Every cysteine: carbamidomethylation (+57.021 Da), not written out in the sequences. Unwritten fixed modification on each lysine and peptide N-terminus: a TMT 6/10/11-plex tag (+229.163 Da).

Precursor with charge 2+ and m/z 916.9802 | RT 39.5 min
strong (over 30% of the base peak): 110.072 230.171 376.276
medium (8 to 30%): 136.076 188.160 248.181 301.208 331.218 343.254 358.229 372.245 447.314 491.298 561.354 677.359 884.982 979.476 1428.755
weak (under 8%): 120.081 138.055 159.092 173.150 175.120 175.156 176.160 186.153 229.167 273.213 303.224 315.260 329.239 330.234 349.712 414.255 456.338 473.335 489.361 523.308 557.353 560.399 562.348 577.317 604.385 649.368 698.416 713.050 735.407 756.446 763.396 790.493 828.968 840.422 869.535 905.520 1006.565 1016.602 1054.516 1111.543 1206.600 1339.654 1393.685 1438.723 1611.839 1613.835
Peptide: TM(ox)YWTDSVLDK, 0.98
Calculated mass: 1831.9432 Da
Error: +1.5 ppm
Intensity explained: 46%
Taxon: Homo sapiens
Order not fixed by the main ion series: M2-W4, S7-V8
Explained peaks:
376.276,y1
491.298,y2
604.385,y3
790.493,y5
905.520,y6
1006.565,y7
331.218,b1
414.255,b2-CH4SO
577.317,b3-CH4SO
763.396,b4-CH4SO
979.476,b6-CH4SO
1393.685,b10-CH4SO
303.224,a1
884.982,parent-CH4SO^2
136.076,Y immonium
159.092,W immonium
230.171,tag ion

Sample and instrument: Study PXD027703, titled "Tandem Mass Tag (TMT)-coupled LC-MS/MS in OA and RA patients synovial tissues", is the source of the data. Sample origin: Homo sapiens. Recorded for this sample: run type: fraction series; material: synovial tissue; mixed groups: rheumatoid arthritis pools and osteoarthritis pools; extract: high pH reversed-phase peptide fraction. Protease for the digest: trypsin. The mass spectrometer used was Q Exactive, with HCD as the fragmentation method.